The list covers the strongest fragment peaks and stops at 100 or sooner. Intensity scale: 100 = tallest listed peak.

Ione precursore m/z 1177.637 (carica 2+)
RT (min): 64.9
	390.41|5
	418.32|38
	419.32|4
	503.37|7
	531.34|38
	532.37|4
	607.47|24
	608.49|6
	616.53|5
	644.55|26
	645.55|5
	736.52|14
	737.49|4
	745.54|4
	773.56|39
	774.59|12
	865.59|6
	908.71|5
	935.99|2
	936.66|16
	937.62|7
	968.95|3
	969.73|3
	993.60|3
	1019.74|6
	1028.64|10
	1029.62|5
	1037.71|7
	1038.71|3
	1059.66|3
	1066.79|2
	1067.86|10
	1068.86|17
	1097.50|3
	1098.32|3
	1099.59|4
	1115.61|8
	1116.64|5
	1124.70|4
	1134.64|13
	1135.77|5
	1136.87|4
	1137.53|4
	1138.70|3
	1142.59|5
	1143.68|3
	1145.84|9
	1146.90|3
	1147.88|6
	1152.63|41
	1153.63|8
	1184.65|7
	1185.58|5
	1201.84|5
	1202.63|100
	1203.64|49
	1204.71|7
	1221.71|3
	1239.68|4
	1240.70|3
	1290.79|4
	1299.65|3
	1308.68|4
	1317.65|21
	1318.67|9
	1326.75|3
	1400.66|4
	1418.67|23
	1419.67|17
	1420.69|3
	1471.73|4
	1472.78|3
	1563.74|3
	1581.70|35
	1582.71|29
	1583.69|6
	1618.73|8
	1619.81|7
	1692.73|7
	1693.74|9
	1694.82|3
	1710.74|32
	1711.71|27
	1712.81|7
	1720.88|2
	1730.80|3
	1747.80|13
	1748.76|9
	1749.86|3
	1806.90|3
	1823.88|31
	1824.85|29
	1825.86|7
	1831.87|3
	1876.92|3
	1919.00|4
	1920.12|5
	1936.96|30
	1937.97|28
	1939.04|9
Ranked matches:
  (+304.21)-LLLEYTDSSYEEK(+304.21)R (near certain, 99%)
Modifications: an iTRAQ 8-plex tag on the N-terminus and an iTRAQ 8-plex tag on K13
Chemical formula: C91[13C]14H168N24[15N]2O34
Theoretical neutral mass: 2353.2627 Da
Intensity explained: 86%
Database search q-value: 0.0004
Measured neutral mass: 2353.259 Da
Order not shown by the fragments: K13-R14
Explained peaks: a_1 at 390.41; b_1 at 418.32; b_1 13C at 419.32; a_2 at 503.37; b_2 at 531.34; b_2 13C at 532.37; y_2 at 607.47; y_2 13C at 608.49; a_3 at 616.53; b_3 at 644.55; b_3 13C at 645.55; y_3 at 736.52; y_3 13C at 737.49; a_4 at 745.54; b_4 at 773.56; b_4 13C at 774.59; y_4 at 865.59; a_5 at 908.71; b_5 at 936.66; b_5 13C at 937.62; y_13^2 at 968.95; b_6-H2O at 1019.74; y_5 at 1028.64; y_5 13C at 1029.62; b_6 at 1037.71; b_6 13C at 1038.71; y_6-H2O at 1097.50; y_6 at 1115.61; y_6 13C at 1116.64; b_7-H2O at 1134.64; b_7-H2O 13C at 1135.77; b_7 at 1152.63; b_7 13C at 1153.63; y_7-H2O at 1184.65; y_7 at 1202.63; y_7 13C at 1203.64; b_8-H2O at 1221.71; b_8 at 1239.68; b_8 13C at 1240.70; y_8-H2O at 1299.65; b_9-H2O at 1308.68; y_8 at 1317.65; y_8 13C at 1318.67; b_9 at 1326.75; y_9-H2O at 1400.66; y_9 at 1418.67; y_9 13C at 1419.67; b_10-H2O at 1471.73; b_10-H2O 13C at 1472.78; y_10-H2O at 1563.74; y_10 at 1581.70; y_10 13C at 1582.71; b_11 at 1618.73; b_11 13C at 1619.81; y_11-H2O at 1692.73; y_11-NH3 at 1693.74; y_11-NH3 13C at 1694.82; y_11 at 1710.74; y_11 13C at 1711.71; b_12 at 1747.80; b_12 13C at 1748.76; y_12-NH3 at 1806.90; y_12 at 1823.88; y_12 13C at 1824.85; y_13-H2O at 1919.00; y_13-H2O 13C at 1920.12; y_13 at 1936.96; y_13 13C at 1937.97

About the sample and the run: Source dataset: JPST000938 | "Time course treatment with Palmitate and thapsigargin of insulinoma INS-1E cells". This one is from Rattus rattus. The digestion used trypsin. Tandem mass spectra were obtained on LTQ Orbitrap Velos by means of CID fragmentation. Fragment tolerance: 0.5 m/z.